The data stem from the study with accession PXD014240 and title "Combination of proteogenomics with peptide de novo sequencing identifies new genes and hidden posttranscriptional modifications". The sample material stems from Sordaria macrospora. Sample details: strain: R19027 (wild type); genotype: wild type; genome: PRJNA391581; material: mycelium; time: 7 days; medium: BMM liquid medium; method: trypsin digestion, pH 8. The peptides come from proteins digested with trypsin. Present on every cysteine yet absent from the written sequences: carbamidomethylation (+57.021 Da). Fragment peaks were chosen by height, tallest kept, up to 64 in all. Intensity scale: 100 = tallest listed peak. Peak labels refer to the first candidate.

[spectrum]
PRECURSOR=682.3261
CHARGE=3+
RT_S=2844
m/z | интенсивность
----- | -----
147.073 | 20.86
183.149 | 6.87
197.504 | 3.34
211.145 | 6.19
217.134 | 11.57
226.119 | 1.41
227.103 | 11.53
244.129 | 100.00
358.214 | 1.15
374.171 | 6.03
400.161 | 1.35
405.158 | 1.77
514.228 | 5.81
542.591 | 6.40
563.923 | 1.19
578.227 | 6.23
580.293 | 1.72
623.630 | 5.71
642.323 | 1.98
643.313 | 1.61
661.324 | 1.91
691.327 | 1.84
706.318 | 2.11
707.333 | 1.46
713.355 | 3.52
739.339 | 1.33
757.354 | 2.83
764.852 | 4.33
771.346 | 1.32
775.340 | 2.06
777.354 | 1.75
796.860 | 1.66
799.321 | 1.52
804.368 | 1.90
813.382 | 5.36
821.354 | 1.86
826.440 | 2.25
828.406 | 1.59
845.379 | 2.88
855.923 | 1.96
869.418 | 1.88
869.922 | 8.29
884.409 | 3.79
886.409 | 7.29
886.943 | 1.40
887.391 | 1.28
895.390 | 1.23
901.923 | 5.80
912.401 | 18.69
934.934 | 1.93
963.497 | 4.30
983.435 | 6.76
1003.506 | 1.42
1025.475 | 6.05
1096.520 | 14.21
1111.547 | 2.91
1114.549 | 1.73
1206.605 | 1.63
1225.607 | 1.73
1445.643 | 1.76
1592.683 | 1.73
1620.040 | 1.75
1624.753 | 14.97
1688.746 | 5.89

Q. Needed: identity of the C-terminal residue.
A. The residue is glutamine (Q).

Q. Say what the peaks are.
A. 244.129 y2 +PQ | 821.354 y7 | 211.145 b2 +LP | 358.214 b3 +F | 775.340 b6 +CQE | 912.401 b7 +H | 1025.475 b8 +L | 1096.520 b9 +A | 226.119 y2-H2O | 227.103 y2-NH3 | 757.354 y7-CH4SO | 691.327 y12-H2O^2 | 895.390 b7-NH3 | 1206.605 b10-H2O | 183.149 a2 | 884.409 a7 | 374.171 internal PFE | 405.158 internal PFC | 578.227 internal PFEGM[+15.9949] | 799.321 internal PFCQEH

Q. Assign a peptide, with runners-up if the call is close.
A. LPFCQEHLAKPFEGM[+15.9949]PQ (confidence 0.99)

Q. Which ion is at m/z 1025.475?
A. m/z 1025.475 is identified as b8, representing the first 8 residues (LPFCQEHL), charge 1+.

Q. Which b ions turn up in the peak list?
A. b2, b3, b6, b7, b8 and b9.

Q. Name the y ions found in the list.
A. y2 and y7.